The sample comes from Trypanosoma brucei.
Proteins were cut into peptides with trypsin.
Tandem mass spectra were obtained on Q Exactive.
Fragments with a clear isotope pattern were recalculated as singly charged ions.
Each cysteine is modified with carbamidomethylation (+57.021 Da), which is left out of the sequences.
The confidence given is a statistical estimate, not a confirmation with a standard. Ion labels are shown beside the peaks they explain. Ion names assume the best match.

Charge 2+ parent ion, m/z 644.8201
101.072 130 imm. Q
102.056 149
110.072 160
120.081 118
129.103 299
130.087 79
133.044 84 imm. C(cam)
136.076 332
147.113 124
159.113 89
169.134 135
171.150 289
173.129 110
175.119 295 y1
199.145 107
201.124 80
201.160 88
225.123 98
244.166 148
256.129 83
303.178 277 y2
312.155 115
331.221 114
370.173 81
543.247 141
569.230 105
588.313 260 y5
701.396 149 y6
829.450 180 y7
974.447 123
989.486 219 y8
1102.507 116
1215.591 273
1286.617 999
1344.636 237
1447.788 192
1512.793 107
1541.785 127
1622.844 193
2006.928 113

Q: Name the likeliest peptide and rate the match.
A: ADICQLGLDQR (prob. 0.99)

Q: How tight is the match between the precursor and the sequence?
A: The expected m/z is 644.8193, making the error +1.2 ppm.

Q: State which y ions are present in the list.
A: y1, y2, y5, y6, y7 and y8.